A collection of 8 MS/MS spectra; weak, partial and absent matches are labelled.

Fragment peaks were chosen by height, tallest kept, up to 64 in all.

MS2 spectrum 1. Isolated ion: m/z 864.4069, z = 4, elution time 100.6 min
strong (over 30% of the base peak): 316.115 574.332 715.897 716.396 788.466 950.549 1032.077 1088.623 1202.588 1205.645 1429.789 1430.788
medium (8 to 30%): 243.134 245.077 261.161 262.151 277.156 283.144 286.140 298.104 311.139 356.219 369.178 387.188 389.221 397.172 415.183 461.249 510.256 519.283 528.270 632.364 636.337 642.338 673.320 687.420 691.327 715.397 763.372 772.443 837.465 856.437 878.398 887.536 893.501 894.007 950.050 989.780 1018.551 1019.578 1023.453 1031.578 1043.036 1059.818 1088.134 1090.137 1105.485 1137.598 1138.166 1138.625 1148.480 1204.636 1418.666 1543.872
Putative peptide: unknown

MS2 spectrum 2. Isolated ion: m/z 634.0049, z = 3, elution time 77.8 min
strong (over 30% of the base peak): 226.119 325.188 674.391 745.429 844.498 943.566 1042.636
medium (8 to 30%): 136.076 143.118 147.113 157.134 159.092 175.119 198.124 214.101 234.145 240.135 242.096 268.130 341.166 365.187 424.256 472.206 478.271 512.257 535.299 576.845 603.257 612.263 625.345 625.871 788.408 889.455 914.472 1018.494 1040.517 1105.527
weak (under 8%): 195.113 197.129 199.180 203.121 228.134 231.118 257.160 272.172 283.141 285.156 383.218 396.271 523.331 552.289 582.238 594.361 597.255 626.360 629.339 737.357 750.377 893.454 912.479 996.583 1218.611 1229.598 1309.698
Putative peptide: (+57.02)-QVVQGLLSETYLEAHR (about even)
Fragment ions:
* 136.076 = Y immonium
* 175.119 = y1
* 257.160 = a2
* 268.130 = b2-NH3
* 285.156 = b2
* 383.218 = y3
* 512.257 = y4
* 625.345 = y5
* 750.377 = y13-NH3²⁺
* 788.408 = y6
* 889.455 = y7
* 1018.494 = y8
* 1105.527 = y9
* 1218.611 = y10

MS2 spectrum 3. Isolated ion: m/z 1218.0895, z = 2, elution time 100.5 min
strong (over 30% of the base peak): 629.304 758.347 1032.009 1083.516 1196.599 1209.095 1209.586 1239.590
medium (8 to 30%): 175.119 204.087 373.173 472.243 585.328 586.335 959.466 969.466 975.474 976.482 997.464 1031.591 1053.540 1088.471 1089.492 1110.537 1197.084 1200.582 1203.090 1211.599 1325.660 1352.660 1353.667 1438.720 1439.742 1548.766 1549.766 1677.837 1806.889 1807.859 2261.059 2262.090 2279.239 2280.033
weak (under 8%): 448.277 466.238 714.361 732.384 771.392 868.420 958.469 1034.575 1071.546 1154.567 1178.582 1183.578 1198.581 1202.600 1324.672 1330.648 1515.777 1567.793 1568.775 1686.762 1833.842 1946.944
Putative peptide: no peptide assigned

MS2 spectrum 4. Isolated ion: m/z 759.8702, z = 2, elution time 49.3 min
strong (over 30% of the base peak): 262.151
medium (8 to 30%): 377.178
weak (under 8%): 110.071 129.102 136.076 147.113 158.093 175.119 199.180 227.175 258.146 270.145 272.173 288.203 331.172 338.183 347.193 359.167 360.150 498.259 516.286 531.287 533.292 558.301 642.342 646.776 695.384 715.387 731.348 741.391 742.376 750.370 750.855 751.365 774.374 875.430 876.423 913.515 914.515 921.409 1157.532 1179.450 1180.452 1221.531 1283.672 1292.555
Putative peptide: ILAN(+0.98)GQM(+15.99)NEQDIR (highly likely)
Modified residues: deamidation on N4 and oxidation on M7
Molecular formula: C61H103N19O24S
Intensity explained: 13%
Fragment ions:
* 158.093 = y1-NH3
* 175.119 = y1
* 199.180 = a2
* 227.175 = b2
* 288.203 = y2
* 531.287 = y4
* 646.776 = y11²⁺
* 750.855 = precursor-H2O²⁺
* 774.374 = y6
* 921.409 = y7
* 1292.555 = y11

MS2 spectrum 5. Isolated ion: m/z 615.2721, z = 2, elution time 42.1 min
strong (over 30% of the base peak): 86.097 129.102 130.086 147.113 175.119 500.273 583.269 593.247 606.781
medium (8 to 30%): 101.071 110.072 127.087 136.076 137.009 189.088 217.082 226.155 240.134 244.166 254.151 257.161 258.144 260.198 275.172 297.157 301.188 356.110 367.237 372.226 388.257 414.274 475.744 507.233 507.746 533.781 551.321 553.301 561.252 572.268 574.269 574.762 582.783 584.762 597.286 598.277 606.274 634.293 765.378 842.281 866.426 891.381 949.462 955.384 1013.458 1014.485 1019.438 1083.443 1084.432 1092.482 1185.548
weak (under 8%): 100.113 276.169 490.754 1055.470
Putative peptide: SEM(+15.99)TPEELQK with a sodium ion in place of a proton (+21.982 Da) (unlocalised) (highly likely)
Fragment ions:
* 86.097 = L/I immonium
* 101.071 = Q immonium
* 129.102 = y1-H2O
* 130.086 = y1-NH3
* 147.113 = y1
* 189.088 = a2
* 217.082 = b2
* 257.161 = y2-H2O
* 258.144 = y2-NH3
* 275.172 = y2
* 388.257 = y3
* 500.273 = y4-NH3
* 507.233 = y8²⁺
* 583.269 = precursor-CH4SO²⁺
* 765.378 = y6
* 842.281 = b7
* 866.426 = y7
* 949.462 = y8-CH4SO
* 1013.458 = y8

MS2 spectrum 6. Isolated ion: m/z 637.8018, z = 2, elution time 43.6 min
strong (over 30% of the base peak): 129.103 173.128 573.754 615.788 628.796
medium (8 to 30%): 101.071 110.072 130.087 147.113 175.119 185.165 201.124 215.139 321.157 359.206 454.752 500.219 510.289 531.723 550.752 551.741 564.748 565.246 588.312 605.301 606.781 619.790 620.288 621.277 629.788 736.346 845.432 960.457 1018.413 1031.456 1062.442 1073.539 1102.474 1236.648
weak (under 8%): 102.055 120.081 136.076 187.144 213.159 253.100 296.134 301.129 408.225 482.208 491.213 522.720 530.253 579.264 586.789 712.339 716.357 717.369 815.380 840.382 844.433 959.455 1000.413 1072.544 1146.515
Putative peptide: VITEEEKNFK with a calcium ion in place of two protons (+37.947 Da) (unlocalised) (less likely)
Fragment ions:
* 102.055 = E immonium
* 120.081 = F immonium
* 129.103 = y1-H2O
* 130.087 = y1-NH3
* 147.113 = y1
* 185.165 = a2
* 213.159 = b2
* 408.225 = y3
* 482.208 = b8-H2O²⁺
* 491.213 = b8²⁺
* 522.720 = y8-H2O²⁺
* 531.723 = y8²⁺
* 564.748 = b9²⁺
* 565.246 = b9²⁺ iso1
* 579.264 = y9-H2O²⁺
* 628.796 = precursor-H2O²⁺
* 1062.442 = y8

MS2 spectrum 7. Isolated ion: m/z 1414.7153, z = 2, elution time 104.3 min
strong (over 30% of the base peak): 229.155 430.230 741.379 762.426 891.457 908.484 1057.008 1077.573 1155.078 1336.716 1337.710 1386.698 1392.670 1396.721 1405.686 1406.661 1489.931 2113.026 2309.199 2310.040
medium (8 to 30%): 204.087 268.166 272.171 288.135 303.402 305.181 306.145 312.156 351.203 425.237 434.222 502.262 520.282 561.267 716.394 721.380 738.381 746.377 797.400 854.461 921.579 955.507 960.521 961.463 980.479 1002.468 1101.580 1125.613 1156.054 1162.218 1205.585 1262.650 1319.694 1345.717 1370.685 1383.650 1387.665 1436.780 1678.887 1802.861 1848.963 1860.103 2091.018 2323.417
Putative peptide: none found

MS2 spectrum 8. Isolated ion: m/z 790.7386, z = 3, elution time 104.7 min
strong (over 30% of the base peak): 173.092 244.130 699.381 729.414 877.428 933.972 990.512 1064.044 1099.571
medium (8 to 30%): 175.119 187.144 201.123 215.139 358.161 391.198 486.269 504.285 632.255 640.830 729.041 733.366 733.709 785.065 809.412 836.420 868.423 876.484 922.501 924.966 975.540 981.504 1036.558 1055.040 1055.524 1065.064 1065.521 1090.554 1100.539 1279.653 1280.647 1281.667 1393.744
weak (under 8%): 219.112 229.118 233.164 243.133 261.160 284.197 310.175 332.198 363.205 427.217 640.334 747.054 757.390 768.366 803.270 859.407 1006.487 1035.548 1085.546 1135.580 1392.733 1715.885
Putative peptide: TAAFLLPILSQIYSDGPGEALR plus a calcium ion in place of two protons (+37.947 Da), site not determined (about even)
Fragment ions:
* 173.092 = b2
* 175.119 = y1
* 201.123 = LS internal
* 219.112 = AF internal
* 233.164 = FL-CO internal
* 244.130 = b3
* 261.160 = FL internal
* 332.198 = AFL internal
* 363.205 = a4
* 391.198 = b4
* 486.269 = b5-H2O
* 504.285 = b5
* 699.381 = y7
* 785.065 = precursor-NH3³⁺
* 868.423 = y16-H2O²⁺
* 877.428 = y16²⁺
* 924.966 = y17-H2O²⁺
* 933.972 = y17²⁺
* 981.504 = y18-H2O²⁺
* 990.512 = y18²⁺
* 1055.040 = y19-H2O²⁺
* 1055.524 = y19-NH3²⁺
* 1064.044 = y19²⁺
* 1090.554 = y20-H2O²⁺
* 1099.571 = y20²⁺

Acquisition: The sample was sourced from Homo sapiens. The study examines how H3.3K27M oncohistones drive CREB5/ID1 expression to sustain stem-like states in diffuse intrinsic pontine glioma cells, and how CREB5 cooperates with BRG1. Flag-tag immunoprecipitation coupled with mass spectrometry was used to identify interaction partners of a Flag-tagged bait, compared with an empty-vector control. Sample conditions: material: anti-Flag immunoprecipitate from whole-cell lysate; extract: Flag affinity pull-down, SDS-PAGE gel bands. The protease used was trypsin. The spectra come from Q Exactive HF, and fragmentation was by HCD.